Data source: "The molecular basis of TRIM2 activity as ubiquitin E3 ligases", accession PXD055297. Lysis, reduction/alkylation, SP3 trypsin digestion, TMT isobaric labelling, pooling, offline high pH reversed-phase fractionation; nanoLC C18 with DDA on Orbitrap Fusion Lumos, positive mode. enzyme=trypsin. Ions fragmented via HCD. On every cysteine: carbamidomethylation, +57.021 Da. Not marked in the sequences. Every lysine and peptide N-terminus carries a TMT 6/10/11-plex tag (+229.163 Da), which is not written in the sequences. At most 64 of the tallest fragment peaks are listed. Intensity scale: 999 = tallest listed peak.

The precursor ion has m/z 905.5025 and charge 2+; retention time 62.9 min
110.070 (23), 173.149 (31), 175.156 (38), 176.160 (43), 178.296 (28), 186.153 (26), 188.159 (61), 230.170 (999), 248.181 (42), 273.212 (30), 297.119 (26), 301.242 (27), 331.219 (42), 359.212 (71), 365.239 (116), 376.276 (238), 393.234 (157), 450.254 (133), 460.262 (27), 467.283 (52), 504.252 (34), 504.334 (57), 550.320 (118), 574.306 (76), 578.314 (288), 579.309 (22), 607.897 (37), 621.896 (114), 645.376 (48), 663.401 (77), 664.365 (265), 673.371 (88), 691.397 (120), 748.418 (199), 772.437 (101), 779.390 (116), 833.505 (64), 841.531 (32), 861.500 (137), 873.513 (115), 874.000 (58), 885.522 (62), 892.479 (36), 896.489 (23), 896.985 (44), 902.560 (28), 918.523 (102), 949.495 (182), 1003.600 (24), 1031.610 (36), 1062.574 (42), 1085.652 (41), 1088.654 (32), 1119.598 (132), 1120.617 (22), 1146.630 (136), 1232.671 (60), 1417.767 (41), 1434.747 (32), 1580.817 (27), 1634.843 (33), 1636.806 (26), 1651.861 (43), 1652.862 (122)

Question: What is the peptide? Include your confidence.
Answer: YGQLGLGIDCQK
Confidence: confident, 99%
Could also be: none found

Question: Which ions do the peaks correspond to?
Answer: 230.17: tag ion | 365.24: a(1) | 376.28: y(1) | 393.23: b(1) | 450.25: b(2) | 504.33: y(2) | 550.32: a(3) | 578.31: b(3) | 663.40: a(4) | 664.37: y(3) | 691.40: b(4) | 748.42: b(5) | 779.39: y(4) | 833.51: a(6) | 861.50: b(6) | 892.48: y(5) | 896.49: precursor-H2O++ | 896.99: precursor-NH3++ | 918.52: b(7) | 949.50: y(6) | 1031.61: b(8) | 1062.57: y(7) | 1119.60: y(8) | 1146.63: b(9) | 1232.67: y(9) | 1417.77: y(11)

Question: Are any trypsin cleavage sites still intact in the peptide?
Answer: None present.

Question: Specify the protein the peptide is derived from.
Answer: Probable E3 ubiquitin-protein ligase HERC4 (Herc4, Q6PAV2, Mus musculus), residues 166 to 177.